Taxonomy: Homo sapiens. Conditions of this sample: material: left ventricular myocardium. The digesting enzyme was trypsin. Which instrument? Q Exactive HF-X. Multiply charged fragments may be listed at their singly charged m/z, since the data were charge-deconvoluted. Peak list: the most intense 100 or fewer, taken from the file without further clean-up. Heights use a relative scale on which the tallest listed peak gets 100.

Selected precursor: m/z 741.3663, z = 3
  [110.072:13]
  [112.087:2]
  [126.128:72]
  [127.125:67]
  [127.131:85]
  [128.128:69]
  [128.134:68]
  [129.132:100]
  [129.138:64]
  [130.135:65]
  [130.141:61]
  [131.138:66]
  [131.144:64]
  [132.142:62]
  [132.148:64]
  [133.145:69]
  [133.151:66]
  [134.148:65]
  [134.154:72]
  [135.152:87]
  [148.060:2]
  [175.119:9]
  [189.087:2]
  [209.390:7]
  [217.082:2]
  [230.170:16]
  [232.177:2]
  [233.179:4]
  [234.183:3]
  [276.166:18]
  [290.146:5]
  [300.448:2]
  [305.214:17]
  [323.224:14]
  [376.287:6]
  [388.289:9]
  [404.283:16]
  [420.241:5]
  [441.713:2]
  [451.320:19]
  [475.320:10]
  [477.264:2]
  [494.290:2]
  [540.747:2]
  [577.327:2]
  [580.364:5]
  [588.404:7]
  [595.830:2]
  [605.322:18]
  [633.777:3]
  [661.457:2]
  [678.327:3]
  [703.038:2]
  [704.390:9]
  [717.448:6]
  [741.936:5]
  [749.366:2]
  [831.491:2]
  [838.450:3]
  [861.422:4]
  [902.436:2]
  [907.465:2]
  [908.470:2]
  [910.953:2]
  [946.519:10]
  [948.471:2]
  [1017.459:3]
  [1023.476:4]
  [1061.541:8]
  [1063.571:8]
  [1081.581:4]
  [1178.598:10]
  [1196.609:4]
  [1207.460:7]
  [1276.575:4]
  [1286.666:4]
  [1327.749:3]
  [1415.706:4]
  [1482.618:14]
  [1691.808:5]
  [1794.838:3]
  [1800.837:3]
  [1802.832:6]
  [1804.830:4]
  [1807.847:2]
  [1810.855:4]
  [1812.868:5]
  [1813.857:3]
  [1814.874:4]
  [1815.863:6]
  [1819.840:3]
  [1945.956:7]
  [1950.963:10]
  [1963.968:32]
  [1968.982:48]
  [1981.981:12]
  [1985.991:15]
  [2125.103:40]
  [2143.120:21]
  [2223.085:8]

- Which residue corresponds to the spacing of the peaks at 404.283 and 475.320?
  Observed difference: 71.037. Matching residue: alanine (A). Residue mass: 71.037.

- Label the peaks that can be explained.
  451.320 [y1 +K(tmtpro)] | 580.364 [y2 +E] | 838.450 [y4 +EE] | 1276.575 [y7 +DRS(ph)] | 404.283 [b1 +(tmtpro)-V] | 475.320 [b2 +A] | 588.404 [b3 +L] | 717.448 [b4 +E] | 831.491 [b5 +N] | 946.519 [b6 +D] | 1061.541 [b7 +D] | 907.465 [y5-H3PO4] | 1063.571 [y6-H3PO4] | 1178.598 [y7-H3PO4] | 1286.666 [b9-H3PO4] | 1415.706 [b10-H3PO4] | 376.287 [a1] | 112.087 [immonium R-NH3] | 305.214 [intact tag] | 126.128 [reporter] | 127.125 [reporter] | 127.131 [reporter] | 128.128 [reporter] | 128.134 [reporter] | 129.132 [reporter] | 129.138 [reporter] | 130.135 [reporter] | 130.141 [reporter] | 131.138 [reporter] | 131.144 [reporter] | 132.142 [reporter] | 132.148 [reporter] | 133.145 [reporter] | 133.151 [reporter] | 134.148 [reporter] | 134.154 [reporter] | 135.152 [reporter] | 908.470 [y5-H3PO4 isotope]

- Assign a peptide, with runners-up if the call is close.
  (tmtpro)-VALENDDRS(ph)EEEK(tmtpro) (firm)

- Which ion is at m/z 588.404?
  m/z 588.404: b3, the first 3 residues (VAL), charge 1+.